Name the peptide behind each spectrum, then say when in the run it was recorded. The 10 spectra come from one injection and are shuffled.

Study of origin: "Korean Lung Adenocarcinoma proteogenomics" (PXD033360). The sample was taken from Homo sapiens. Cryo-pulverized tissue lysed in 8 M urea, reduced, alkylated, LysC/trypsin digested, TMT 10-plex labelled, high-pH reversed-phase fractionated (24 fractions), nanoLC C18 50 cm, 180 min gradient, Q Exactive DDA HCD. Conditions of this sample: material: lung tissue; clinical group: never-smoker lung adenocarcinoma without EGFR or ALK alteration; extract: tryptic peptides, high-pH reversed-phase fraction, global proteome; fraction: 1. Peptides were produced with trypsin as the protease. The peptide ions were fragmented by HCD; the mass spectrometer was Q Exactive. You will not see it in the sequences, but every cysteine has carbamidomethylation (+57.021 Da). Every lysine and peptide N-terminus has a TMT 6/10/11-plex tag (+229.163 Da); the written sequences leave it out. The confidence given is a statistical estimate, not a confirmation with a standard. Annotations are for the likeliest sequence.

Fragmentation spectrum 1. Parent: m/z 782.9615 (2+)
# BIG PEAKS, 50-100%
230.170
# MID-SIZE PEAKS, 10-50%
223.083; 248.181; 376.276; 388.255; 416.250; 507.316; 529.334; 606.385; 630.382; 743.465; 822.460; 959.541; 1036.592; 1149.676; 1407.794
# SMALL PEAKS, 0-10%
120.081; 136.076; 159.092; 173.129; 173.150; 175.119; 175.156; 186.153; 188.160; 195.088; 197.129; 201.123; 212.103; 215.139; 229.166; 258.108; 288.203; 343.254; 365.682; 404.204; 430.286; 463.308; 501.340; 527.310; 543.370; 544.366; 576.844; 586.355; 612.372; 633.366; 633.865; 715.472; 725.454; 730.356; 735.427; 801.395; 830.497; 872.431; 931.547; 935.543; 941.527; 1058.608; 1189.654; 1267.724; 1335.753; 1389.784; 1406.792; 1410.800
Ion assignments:
ion	m/z
W immonium	159.092
int. LS-CO	173.129
int. LT-H2O	197.129
int. LS	201.123
int. LT	215.139
tag ion	230.170
y1	376.276
a1	388.255
b1	416.250
a2	501.340
y2	507.316
b2	529.334
y3	606.385
b3-H2O	612.372
b3	630.382
a4	715.472
b4-H2O	725.454
y4	735.427
b4	743.465
y5	822.460
b5	830.497
a6	931.547
y6	935.543
b6-H2O	941.527
b6	959.541
y7	1036.592
b7	1058.608
y8	1149.676
b8	1189.654
Assignment: WLTLSEVMK
ID confidence: confident
Close rivals: n/a
Recorded at 170.7 min

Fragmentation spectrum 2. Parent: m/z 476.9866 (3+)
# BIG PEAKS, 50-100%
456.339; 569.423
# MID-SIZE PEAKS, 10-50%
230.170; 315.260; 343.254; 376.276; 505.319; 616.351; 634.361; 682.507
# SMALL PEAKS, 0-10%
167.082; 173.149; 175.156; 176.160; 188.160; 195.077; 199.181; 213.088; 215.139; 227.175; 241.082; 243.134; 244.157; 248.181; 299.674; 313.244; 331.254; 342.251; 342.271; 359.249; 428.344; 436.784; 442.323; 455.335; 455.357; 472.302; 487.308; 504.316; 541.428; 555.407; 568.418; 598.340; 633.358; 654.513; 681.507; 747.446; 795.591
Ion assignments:
ion	m/z
int. LL-CO	199.181
int. LE-CO	215.139
int. LL	227.175
tag ion	230.170
int. LE	243.134
y2-H2O^2+	244.157
a1	315.260
b1	343.254
y1-NH3	359.249
y1	376.276
a2	428.344
b2	456.339
y6^2+	487.308
y2	505.319
a3	541.428
b3	569.423
y3-H2O	616.351
y3	634.361
a4	654.513
b4	682.507
y4	747.446
b5	795.591
Assignment: ILLLLEEK
ID confidence: confident
Close rivals: n/a
Recorded at 175.3 min

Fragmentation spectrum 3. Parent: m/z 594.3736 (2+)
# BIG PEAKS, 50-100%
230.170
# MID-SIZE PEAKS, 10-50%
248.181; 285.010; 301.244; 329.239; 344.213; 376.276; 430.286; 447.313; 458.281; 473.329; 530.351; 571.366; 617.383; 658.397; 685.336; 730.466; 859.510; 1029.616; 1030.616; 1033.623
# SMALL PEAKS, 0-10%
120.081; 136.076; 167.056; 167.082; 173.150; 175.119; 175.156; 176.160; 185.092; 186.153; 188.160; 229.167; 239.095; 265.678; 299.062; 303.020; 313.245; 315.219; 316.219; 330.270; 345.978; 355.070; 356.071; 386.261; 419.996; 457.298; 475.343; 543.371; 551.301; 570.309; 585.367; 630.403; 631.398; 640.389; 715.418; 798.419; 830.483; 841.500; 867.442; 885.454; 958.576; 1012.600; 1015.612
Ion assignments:
ion	m/z
tag ion	230.170
a1	301.244
b1	329.239
y1	376.276
a2	430.286
b2	458.281
y2	473.329
y3	530.351
a3	543.371
b3	571.366
precursor-H2O^2+	585.367
y4	617.383
a4	630.403
b4-H2O	640.389
b4	658.397
b5	715.418
y5	730.466
y6-H2O	841.500
y6	859.510
Assignment: VELSGPK
ID confidence: confident
Close rivals: n/a
Recorded at 116.9 min

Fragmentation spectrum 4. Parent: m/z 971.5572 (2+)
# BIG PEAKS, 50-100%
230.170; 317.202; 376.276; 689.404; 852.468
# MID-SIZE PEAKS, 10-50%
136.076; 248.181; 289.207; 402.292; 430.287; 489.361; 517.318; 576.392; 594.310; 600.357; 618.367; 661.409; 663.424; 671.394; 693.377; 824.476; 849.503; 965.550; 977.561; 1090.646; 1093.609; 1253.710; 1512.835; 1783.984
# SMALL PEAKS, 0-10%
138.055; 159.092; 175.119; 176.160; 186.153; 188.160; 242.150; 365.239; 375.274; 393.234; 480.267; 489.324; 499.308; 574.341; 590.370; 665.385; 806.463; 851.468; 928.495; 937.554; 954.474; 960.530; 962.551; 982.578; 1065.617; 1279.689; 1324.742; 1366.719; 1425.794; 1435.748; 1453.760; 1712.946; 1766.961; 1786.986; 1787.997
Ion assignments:
ion	m/z
Y immonium	136.076
W immonium	159.092
tag ion	230.170
int. LQ	242.150
a1	289.207
b1	317.202
y1	376.276
a2	402.292
b2	430.287
a3	489.324
y2	489.361
b3-H2O	499.308
b3	517.318
y3	576.392
a4	590.370
b4-H2O	600.357
b4	618.367
a5	661.409
y4	663.424
b5-H2O	671.394
b5	689.404
a6	824.476
y5	849.503
b6	852.468
a7	937.554
y6-NH3	960.530
precursor-H2O^2+	962.551
b7	965.550
y6	977.561
a8	1065.617
y7	1090.646
b8	1093.609
y8	1253.710
b9	1279.689
y9	1324.742
b10	1366.719
y10	1425.794
b11-H2O	1435.748
b11	1453.760
y11	1512.835
Assignment: SISTAYLQWSSLK
ID confidence: confident
Close rivals: n/a
Recorded at 164.8 min

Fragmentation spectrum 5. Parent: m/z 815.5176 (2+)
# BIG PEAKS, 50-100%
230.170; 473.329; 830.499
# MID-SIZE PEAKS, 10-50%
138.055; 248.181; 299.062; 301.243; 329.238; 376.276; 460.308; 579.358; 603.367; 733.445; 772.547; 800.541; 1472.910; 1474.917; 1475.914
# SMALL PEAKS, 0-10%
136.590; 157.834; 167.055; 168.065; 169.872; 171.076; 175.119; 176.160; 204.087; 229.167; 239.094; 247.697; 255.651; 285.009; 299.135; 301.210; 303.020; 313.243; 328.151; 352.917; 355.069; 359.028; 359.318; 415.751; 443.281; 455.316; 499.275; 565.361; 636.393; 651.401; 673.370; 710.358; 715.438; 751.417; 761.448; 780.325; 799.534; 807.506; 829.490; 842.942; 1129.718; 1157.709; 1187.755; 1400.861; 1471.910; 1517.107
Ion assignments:
ion	m/z
tag ion	230.170
a1	301.243
b1	329.238
y1	376.276
y5^2+	415.751
b2	443.281
y2-H2O	455.316
y2	473.329
b6^2+	579.358
y3	636.393
y7^2+	651.401
y4-H2O	715.438
y4	733.445
a3	772.547
b3	800.541
y5	830.499
a6	1129.718
b6	1157.709
y6	1187.755
Assignment: VNKPPYPK
ID confidence: confident
Close rivals: n/a
Recorded at 105.1 min

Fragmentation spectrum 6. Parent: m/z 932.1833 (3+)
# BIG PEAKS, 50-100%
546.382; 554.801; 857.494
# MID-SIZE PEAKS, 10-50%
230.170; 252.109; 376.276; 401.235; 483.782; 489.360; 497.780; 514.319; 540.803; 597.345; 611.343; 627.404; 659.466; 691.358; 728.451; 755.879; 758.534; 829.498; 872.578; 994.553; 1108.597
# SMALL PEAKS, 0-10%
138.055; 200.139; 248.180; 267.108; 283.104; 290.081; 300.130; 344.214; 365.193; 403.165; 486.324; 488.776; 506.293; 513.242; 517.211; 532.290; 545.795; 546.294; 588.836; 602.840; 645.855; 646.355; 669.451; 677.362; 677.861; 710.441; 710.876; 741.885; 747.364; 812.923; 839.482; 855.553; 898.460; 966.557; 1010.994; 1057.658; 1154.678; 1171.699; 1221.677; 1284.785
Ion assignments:
ion	m/z
tag ion	230.170
int. HN	252.109
int. EH	267.108
int. CE	290.081
int. NGQ	300.130
b1	344.214
int. HNI	365.193
y1	376.276
b2	401.235
int. ICE	403.165
a3	486.324
b7-H2O^2+	488.776
y2	489.360
b7^2+	497.780
b3	514.319
int. NICE	517.211
b8-H2O^2+	545.795
b8-H2O^2+ iso1	546.294
y3	546.382
b8^2+	554.801
b9^2+	611.343
b4	627.404
y4	659.466
b10^2+	691.358
b5-H2O	710.441
b5	728.451
b11-NH3^2+	747.364
b11^2+	755.879
y5	758.534
a6	829.498
b6-H2O	839.482
y6-NH3	855.553
b6	857.494
y6	872.578
a7	966.557
b7	994.553
y8	1057.658
b8	1108.597
y9-NH3	1154.678
y9	1171.699
b9	1221.677
y10	1284.785
Assignment: NGLLTEHNICEINGQNVIGLK
ID confidence: confident
Close rivals: n/a
Recorded at 152.5 min

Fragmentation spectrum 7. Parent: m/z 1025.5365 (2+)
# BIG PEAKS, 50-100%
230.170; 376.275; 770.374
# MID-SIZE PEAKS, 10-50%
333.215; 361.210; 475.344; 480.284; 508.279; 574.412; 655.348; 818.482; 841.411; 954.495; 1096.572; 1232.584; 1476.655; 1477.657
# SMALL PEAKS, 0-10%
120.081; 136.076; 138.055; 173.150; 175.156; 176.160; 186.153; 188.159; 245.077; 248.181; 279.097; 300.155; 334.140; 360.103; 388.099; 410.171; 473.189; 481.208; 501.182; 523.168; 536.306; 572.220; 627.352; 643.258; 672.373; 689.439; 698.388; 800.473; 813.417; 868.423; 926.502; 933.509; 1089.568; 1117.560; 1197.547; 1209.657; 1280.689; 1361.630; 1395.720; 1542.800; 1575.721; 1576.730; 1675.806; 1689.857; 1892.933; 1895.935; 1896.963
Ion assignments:
ion	m/z
F immonium	120.081
Y immonium	136.076
tag ion	230.170
int. DE	245.077
int. YD	279.097
int. DAL	300.155
a1	333.215
int. FDA	334.140
int. DED	360.103
b1	361.210
y1	376.275
int. FFD	410.171
y2	475.344
a2	480.284
int. FFDA	481.208
b2	508.279
int. YDED	523.168
y3	574.412
a3	627.352
b3	655.348
y4	689.439
b4	770.374
y5-H2O	800.473
a5	813.417
y5	818.482
b5	841.411
a6	926.502
y6	933.509
b6	954.495
a7	1089.568
y7	1096.572
b7	1117.560
y8	1209.657
b8	1232.584
y9	1280.689
b9	1361.630
y10	1395.720
b10	1476.655
b10 iso1	1477.657
y11	1542.800
b11	1575.721
b11 iso1	1576.730
y12	1689.857
Assignment: MFFDALYDEDVVK
ID confidence: confident
Close rivals: n/a
Recorded at 175.8 min

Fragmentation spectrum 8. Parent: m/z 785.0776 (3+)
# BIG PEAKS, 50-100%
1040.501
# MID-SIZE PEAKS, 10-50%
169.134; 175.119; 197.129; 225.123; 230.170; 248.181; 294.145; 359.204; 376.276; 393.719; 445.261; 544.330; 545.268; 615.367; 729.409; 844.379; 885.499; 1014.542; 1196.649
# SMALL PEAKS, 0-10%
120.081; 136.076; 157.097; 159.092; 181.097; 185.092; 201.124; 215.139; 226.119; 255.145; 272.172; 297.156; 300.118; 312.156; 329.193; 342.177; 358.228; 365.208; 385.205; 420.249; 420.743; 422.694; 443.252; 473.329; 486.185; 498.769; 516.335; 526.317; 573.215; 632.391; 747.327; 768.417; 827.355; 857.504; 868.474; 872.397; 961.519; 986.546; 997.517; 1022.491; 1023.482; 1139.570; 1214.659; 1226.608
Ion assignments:
ion	m/z
int. GV	157.097
int. VP-CO	169.134
y1	175.119
int. PS	185.092
int. VP	197.129
int. IS	201.124
tag ion	230.170
y2-NH3	255.145
y2	272.172
int. PSD	300.118
y3-NH3	342.177
b1	358.228
y3	359.204
y8^2+	422.694
b2	445.261
int. PSDAD	486.185
a3	516.335
b3-H2O	526.317
b3	544.330
y5	545.268
int. PSDADS	573.215
b4	615.367
b5	729.409
y7	747.327
b6-H2O	768.417
y8-NH3	827.355
y8	844.379
a7	857.504
b7-NH3	868.474
b7	885.499
a8	986.546
b8-NH3	997.517
b8	1014.542
y10-H2O	1022.491
y10-NH3	1023.482
y10	1040.501
y11	1139.570
b10-H2O	1196.649
b10	1214.659
y12	1226.608
Assignment: QSVANGVEISVPVPSDADSPR
ID confidence: confident
Close rivals: n/a
Recorded at 146.8 min

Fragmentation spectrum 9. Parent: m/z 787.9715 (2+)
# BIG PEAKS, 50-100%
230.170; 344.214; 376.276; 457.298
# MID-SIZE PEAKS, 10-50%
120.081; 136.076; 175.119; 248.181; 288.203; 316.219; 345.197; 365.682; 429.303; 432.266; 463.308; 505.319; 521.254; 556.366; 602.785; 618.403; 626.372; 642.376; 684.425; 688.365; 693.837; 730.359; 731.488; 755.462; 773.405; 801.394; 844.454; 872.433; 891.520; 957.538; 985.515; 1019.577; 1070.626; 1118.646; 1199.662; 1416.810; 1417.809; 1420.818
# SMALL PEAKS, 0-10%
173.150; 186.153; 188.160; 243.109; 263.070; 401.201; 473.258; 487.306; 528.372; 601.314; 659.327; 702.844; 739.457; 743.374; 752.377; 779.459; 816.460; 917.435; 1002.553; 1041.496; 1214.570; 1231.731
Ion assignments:
ion	m/z
tag ion	230.170
a1	316.219
b1	344.214
y1	376.276
a2	429.303
b2	457.298
y2-H2O	487.306
y2	505.319
a3	528.372
b3	556.366
y3	618.403
b4	684.425
y4	731.488
precursor-NH3^2+	779.459
a5	816.460
b5	844.454
y5	891.520
b6	957.538
y6-NH3	1002.553
y6	1019.577
b7	1070.626
y7	1118.646
b8	1199.662
y8	1231.731
Assignment: NLVQCLLEK
ID confidence: confident
Close rivals: n/a
Recorded at 165.7 min

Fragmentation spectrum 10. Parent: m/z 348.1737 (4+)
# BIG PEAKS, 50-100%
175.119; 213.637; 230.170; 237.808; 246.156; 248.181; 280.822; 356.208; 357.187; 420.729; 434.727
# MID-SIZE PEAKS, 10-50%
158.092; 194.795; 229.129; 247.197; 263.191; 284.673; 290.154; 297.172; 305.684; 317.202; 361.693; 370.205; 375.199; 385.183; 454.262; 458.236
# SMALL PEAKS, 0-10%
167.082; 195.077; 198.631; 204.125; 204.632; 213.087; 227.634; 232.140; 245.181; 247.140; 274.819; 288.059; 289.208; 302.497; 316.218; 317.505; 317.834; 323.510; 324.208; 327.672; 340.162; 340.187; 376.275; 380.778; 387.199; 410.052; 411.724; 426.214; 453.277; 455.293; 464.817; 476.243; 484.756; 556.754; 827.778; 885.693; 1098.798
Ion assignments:
ion	m/z
y1-NH3	158.092
y1	175.119
b3^3+	204.125
b2^2+	227.634
y2-NH3	229.129
tag ion	230.170
y2	246.156
b4^3+	247.140
a1	289.208
b5^3+	290.154
b3-NH3^2+	297.172
b3^2+	305.684
b1	317.202
y3-H2O	357.187
b4-NH3^2+	361.693
b4^2+	370.205
y3	375.199
b5-NH3^2+	426.214
b5^2+	434.727
b2	454.262
y4-CH4SO	458.236
Assignment: SHREEM[+15.9949]EAR
ID confidence: confident
Close rivals: n/a
Recorded at 51.0 min